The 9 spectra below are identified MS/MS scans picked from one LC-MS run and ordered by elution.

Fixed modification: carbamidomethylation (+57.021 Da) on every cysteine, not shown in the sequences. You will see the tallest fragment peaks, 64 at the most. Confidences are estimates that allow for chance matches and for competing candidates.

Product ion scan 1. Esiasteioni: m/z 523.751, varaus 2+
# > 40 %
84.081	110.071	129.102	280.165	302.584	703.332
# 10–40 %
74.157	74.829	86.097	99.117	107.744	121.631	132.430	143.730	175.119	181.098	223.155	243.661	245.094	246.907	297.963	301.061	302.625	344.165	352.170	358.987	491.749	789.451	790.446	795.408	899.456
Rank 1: M[+15.9949]PVPENTSR
Chance of being right: 99%
Organism: Aspergillus brasiliensis | Measured neutral mass: 1045.487 Da | Order taken from the database: P4-S8
Matched peaks: 703.332 (y6); 280.165 (b3-CH4SO); 245.094 (b2); 491.749 (precursor-CH4SO++); 344.165 (b3); 175.119 (y1); 181.098 (b2-CH4SO); 899.456 (y8); 352.170 (y6++)

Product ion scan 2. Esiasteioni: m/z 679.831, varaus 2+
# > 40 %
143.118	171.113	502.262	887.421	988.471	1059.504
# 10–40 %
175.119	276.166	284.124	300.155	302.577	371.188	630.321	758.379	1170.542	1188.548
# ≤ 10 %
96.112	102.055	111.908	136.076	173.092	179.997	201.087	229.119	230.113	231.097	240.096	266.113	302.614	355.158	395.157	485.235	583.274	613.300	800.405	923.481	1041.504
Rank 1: AVEATEQQPETR
Chance of being right: 99%
Organism: Aspergillus brasiliensis | Measured neutral mass: 1357.647 Da | Order taken from the database: A1-V2, P9-E10
Matched peaks: 143.118 (a2); 502.262 (y4); 171.113 (b2); 988.471 (y8); 1059.504 (y9); 887.421 (y7); 1188.548 (y10); 300.155 (b3); 758.379 (y6); 630.321 (y5); 276.166 (y2); 175.119 (y1); 1170.542 (y10-H2O); 371.188 (b4); 485.235 (y4-NH3); 201.087 (internal EA); 173.092 (internal AT); 231.097 (internal TE); 102.055 (imm E); 1041.504 (y9-H2O); 229.119 (internal VE); 583.274 (b6-H2O); 355.158 (internal QPE)

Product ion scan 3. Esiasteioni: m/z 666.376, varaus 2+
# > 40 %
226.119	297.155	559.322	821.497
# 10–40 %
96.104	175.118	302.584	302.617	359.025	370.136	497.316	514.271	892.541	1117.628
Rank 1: [+42.0106]-ATPQAPVQPPKR
Chance of being right: 90%
Organism: Aspergillus brasiliensis | Measured neutral mass: 1330.737 Da | Order taken from the database: A1-T2, P3-Q4, P6-Q8, P9-K11
Matched peaks: 821.497 (y7); 226.119 (internal PQ); 297.155 (internal PQA); 559.322 (y10++); 892.541 (y8); 497.316 (y4); 1117.628 (y10); 175.118 (y1)

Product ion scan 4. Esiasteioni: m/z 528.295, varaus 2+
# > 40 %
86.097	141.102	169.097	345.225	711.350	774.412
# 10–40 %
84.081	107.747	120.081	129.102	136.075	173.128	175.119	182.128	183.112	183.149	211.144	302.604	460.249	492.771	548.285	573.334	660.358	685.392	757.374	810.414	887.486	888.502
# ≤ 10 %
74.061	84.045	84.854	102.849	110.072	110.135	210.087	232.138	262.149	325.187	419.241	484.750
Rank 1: APINSIDLGR
Chance of being right: 99%
Organism: Aspergillus brasiliensis | Measured neutral mass: 1054.575 Da | Order taken from the database: none
Matched peaks: 86.097 (imm L/I); 774.412 (y7); 169.097 (b2); 141.102 (a2); 345.225 (y3); 183.149 (internal PI-CO); 175.119 (y1); 887.486 (y8); 660.358 (y6); 460.249 (y4); 211.144 (internal PI); 757.374 (y7-NH3); 492.771 (y9++); 573.334 (y5); 325.187 (internal PIN); 232.138 (y2)

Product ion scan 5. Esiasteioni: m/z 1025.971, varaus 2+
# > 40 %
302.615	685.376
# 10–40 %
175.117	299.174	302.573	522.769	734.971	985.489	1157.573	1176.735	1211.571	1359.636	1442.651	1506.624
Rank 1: IANM[+15.9949]VM[+15.9949]DSTAGQDPQWVR
Chance of being right: 90%
Organism: Aspergillus brasiliensis | Measured neutral mass: 2049.927 Da | Order taken from the database: I1-N3, M4-M6, D7-S8, T9-A10, G11-D13, P14-V17
Matched peaks: 685.376 (y5); 985.489 (y8); 299.174 (b3); 1359.636 (y12); 175.117 (y1); 1157.573 (y10)

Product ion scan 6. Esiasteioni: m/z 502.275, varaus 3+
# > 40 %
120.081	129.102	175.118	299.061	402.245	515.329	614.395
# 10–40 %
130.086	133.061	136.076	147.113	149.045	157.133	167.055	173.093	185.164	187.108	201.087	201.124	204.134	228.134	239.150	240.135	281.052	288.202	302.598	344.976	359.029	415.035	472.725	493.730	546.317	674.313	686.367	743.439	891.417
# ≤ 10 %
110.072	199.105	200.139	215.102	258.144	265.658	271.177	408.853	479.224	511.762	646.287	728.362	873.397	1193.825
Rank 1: QKYGVDAEVINLR
Chance of being right: 99%
Organism: Aspergillus brasiliensis | Measured neutral mass: 1503.803 Da | Order taken from the database: Q1-A7
Matched peaks: 515.329 (y4); 614.395 (y5); 402.245 (y3); 175.118 (y1); 136.076 (imm Y); 743.439 (y6); 288.202 (y2); 173.093 (internal AE-CO); 187.108 (internal VD-CO); 228.134 (internal IN); 240.135 (b2-NH3); 201.087 (internal AE); 239.150 (b2-H2O); 674.313 (b6-NH3); 891.417 (b8); 200.139 (internal IN-CO); 271.177 (y2-NH3); 215.102 (internal VD)

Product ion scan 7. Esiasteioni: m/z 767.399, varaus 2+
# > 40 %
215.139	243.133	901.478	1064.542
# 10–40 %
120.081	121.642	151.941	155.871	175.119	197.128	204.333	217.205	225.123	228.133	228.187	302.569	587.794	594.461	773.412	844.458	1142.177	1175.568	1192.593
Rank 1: ELVQYGAQEVLER
Chance of being right: 99%
Organism: Aspergillus brasiliensis | Measured neutral mass: 1532.783 Da | Order taken from the database: E1-L2, Q8-E12
Matched peaks: 1064.542 (y9); 901.478 (y8); 243.133 (b2); 215.139 (a2); 1192.593 (y10); 1175.568 (y10-NH3); 587.794 (y10-H2O++); 228.133 (internal VQ); 773.412 (y6); 844.458 (y7); 175.119 (y1); 225.123 (b2-H2O)

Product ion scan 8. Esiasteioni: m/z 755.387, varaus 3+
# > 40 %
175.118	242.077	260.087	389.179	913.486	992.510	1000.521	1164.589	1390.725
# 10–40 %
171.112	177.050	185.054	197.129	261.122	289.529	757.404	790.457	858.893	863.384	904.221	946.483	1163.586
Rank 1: DSGLPYQINLYSGVAHGFAVR
Chance of being right: 90%
Organism: Aspergillus brasiliensis | Measured neutral mass: 2263.139 Da | Order taken from the database: D1-G3, P5-I8, N9-L10, G13-V14, A15-V20
Matched peaks: 242.077 (b3-H2O); 389.179 (internal PYQ); 1000.521 (y10); 260.087 (b3); 1390.725 (y13); 175.118 (y1); 913.486 (y9); 1164.589 (y11 13C); 171.112 (internal GL); 1163.586 (y11); 261.122 (internal PY); 757.404 (y7); 946.483 (y17++); 185.054 (b2-H2O)

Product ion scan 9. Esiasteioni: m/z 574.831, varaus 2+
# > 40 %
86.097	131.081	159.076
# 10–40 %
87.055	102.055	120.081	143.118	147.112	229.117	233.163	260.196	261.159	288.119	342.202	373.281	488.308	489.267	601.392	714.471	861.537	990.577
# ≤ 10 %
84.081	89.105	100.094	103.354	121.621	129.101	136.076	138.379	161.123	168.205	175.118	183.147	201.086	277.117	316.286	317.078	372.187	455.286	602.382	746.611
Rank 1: SAEFLLDLLK
Chance of being right: 99%
Organism: Aspergillus brasiliensis | Measured neutral mass: 1147.647 Da | Order taken from the database: S1-A2
Matched peaks: 131.081 (a2); 159.076 (b2); 86.097 (imm L/I); 120.081 (imm F); 601.392 (y5); 342.202 (internal LLD); 861.537 (y7); 102.055 (imm E); 714.471 (y6); 488.308 (y4); 990.577 (y8); 288.119 (b3); 260.196 (y2); 147.112 (y1); 373.281 (y3); 489.267 (internal FLLD); 229.117 (internal LD); 261.159 (internal FL); 233.163 (internal FL-CO); 455.286 (internal LLDL); 84.081 (imm K-NH3); 277.117 (internal EF); 201.086 (internal AE); 129.101 (y1-H2O)

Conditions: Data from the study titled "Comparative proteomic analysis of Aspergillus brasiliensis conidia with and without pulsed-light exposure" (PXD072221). The sample originates from Aspergillus brasiliensis CBS 101740. Recorded for this sample: strain: CBS 101740; material: conidia; treatment: untreated control; dose: 0 J/cm2. For digestion, trypsin was used. Analysis was carried out on Q Exactive HF.